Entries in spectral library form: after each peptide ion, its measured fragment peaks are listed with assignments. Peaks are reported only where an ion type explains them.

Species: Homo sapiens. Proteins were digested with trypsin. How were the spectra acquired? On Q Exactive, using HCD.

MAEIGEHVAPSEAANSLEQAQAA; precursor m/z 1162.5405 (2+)
```text
2036.929/12 "b20 isotope"
2035.938/9 "b20"
1964.901/14 "b19"
1836.837/23 "b18"
1707.793/14 "b17"
1690.785/9 "b17-H2O isotope"
1689.788/7 "b17-H2O"
1594.706/12 "b16"
1576.702/8 "b16-H2O"
1507.676/21 "b15"
1393.632/27 "b14"
1386.642/8 "y14"
1322.600/21 "b13"
1251.558/17 "b12"
1018.470/12 "b20++"
938.434/100 "b9"
910.433/8 "a9"
867.397/50 "b8"
839.403/9 "a8"
797.858/21 "b16++"
788.852/18 "b16-H2O++"
768.330/25 "b7"
754.341/8 "b15++"
740.336/9 "a7"
697.314/9 "b14++"
661.801/7 "b13++"
332.125/16 "b3"
328.159/17 "internal-QAQ"
289.149/16 "y3"
272.119/9 "y3-NH3"
271.138/33 "y3-H2O"
258.107/10 "internal-EQ"
240.096/12 "internal-EQ-H2O"
200.102/39 "internal-QA"
```
Assignment confidence: 0.99

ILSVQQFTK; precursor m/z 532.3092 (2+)
```text
950.527/5 "y8"
837.441/26 "y7"
750.412/3 "y6"
651.342/6 "y5"
634.316/4 "y5-NH3"
633.333/2 "y5-H2O"
523.285/4 "y4"
506.256/2 "y4-NH3"
443.223/3 "internal-SVQQ"
395.226/5 "y3"
315.164/3 "internal-SVQ"
296.194/3 "b3-H2O"
257.123/5 "internal-QQ"
248.159/3 "y2"
227.174/13 "b2"
201.122/4 "internal-LS"
199.179/41 "a2"
187.107/3 "internal-SV"
173.128/2 "internal-LS-CO"
169.096/3 "internal-SV-H2O"
159.112/4 "internal-SV-CO"
147.112/6 "y1"
130.085/3 "y1-NH3"
129.102/7 "y1-H2O"
120.080/12 "Imm-F"
101.071/4 "Imm-Q"
86.096/100 "Imm-L/I"
84.081/6 "Imm-K-NH3"
84.044/3 "Imm-Q-NH3"
74.060/3 "Imm-T"
```
Assignment confidence: 0.99

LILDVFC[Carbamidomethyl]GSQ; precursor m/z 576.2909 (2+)
```text
455.284/9 "b4"
451.157/9 "y4"
342.200/8 "internal-ILD"
328.184/12 "internal-LDV"
308.104/8 "internal-FC[Carbamidomethyl]"
305.090/7 "internal-C[Carbamidomethyl]GS"
291.127/7 "y3"
234.107/12 "y2"
227.174/27 "b2"
199.179/42 "a2"
147.075/45 "y1"
133.042/6 "Imm-C(cam)"
130.049/20 "y1-NH3"
120.080/46 "Imm-F"
101.071/13 "Imm-Q"
86.096/100 "Imm-L/I"
84.044/14 "Imm-Q-NH3"
```
Assignment confidence: 0.99